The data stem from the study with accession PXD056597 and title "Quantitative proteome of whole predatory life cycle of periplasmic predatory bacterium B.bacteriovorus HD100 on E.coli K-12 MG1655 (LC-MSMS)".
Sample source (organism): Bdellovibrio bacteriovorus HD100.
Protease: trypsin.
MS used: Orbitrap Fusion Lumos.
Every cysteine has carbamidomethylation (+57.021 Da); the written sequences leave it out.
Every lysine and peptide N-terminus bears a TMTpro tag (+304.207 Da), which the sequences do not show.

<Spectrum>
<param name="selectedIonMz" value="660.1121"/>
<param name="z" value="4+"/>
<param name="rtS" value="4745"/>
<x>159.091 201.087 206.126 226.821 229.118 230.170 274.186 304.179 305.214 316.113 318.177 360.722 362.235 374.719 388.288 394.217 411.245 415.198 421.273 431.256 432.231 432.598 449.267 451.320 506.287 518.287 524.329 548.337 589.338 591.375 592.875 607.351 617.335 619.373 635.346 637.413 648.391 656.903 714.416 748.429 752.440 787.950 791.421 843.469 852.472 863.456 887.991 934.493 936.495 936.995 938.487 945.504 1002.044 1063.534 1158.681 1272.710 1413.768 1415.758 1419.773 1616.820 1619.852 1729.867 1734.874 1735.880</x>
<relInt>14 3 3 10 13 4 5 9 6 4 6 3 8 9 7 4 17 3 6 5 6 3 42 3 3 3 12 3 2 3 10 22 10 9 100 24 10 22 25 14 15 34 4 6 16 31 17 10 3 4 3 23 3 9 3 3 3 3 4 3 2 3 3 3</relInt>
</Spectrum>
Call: GSWLDAEFDQKDLIHVR
How sure: 99%
Modified residues: only the fixed ones | Explained intensity: 83% | Cleavages seen: 15 of 16 | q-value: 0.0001 | From protein: DNA-directed RNA polymerase subunit beta (rpoB, Q6MJ09) | Position in protein: 199-215 | Observed mass: 2636.419 Da | Residues the ladder does not order: V16-R17
Assignments:
274.186: y2
411.245: y3
206.126: y3++
524.329: y4
637.413: y5
752.440: y6
592.875: y7++
656.903: y8++
714.416: y9++
787.950: y10++
852.472: y11++
887.991: y12++
945.504: y13++
1002.044: y14++
362.235: b1
449.267: b2
635.346: b3
748.429: b4
863.456: b5
934.493: b6
1063.534: b7
394.217: y3-NH3
648.391: y8-NH3++
843.469: y11-H2O++
936.495: y13-H2O++
936.995: y13-NH3++
431.256: b2-H2O
617.335: b3-H2O
421.273: a2
607.351: a3
201.087: int AE
229.118: int LD
316.113: int DAE
415.198: int WLD
548.337: int KD
791.421: int DQKD
159.091: immonium W
305.214: intact tag